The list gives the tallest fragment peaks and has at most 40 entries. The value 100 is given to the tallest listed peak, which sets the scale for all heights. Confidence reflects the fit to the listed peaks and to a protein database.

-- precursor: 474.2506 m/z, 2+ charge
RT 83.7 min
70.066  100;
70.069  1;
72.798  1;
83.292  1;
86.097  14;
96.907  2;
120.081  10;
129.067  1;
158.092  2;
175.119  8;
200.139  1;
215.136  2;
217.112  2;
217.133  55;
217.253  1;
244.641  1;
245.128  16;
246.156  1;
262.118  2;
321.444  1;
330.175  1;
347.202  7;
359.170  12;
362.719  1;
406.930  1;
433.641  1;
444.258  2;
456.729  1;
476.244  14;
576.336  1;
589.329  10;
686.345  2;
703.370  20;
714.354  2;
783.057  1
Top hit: PFNIETAR
Confidence in the match: 0.99
Modified residues: none; Molecular formula: C42H66N12O13; Monoisotopic mass: 946.4872 Da; Precursor mass error: -0.6 ppm; Backbone bonds with an ion: 6 of 7; Measured neutral mass: 946.487 Da
Matched peaks: 70.07: imm(P); 86.10: imm(L/I); 120.08: imm(F); 158.09: y1-NH3; 175.12: y1; 217.13: a2; 245.13: b2; 246.16: y2; 262.12: int FN; 330.18: y3-NH3; 347.20: y3; 359.17: b3; 476.24: y4; 589.33: y5; 686.35: y6-NH3; 703.37: y6

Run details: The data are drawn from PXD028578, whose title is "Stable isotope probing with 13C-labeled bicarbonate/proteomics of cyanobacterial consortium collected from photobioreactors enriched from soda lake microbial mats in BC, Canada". The sample is from Phormidium sp. OSCR. Recorded for this sample: material: cell pellet; treatment: 13C-bicarbonate (2% 13C); setting: stirred photobioreactor, 16:8 h light:dark. Enzyme: trypsin. The instrument was Q Exactive, and the fragmentation method was HCD.